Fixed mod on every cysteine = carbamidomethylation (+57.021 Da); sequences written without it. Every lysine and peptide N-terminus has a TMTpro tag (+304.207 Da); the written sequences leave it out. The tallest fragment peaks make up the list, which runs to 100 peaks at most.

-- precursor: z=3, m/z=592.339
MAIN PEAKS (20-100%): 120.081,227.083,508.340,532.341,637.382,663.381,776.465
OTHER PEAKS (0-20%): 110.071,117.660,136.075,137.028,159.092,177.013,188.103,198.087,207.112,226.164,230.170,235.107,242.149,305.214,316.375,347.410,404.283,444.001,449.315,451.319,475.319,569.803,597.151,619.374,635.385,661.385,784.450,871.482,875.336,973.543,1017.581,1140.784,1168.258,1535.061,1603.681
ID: VAGMLQSFEGK, 99%
Theoretical neutral mass: 1773.9944 Da | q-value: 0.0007 | Source protein: NADH-ubiquinone oxidoreductase 75 kDa subunit, mitochondrial (Ndufs1, Q66HF1) | Protein positions: 326-336 | Species: Rattus norvegicus | Order not shown by the fragments: none
Ions assigned:
120.081,Imm-F
207.112,SF-28 internal
226.164,y1^2
235.107,SF internal
242.149,LQ internal
305.214,intact tag
404.283,b1
451.319,y1
475.319,b2
508.340,y2
532.341,b3
619.374,y3-18
635.385,a4
637.382,y3
663.381,b4
776.465,b5
784.450,y4
871.482,y5
973.543,b7-18

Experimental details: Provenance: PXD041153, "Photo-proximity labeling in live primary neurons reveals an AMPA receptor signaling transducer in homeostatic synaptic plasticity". Origin (species): Rattus norvegicus. Conditions of this sample: material: primary neurons. The proteins were cleaved with trypsin. Tandem mass spectra were obtained on Orbitrap Exploris 480. Where isotope peaks gave a fragment's charge, it was converted to its singly charged m/z.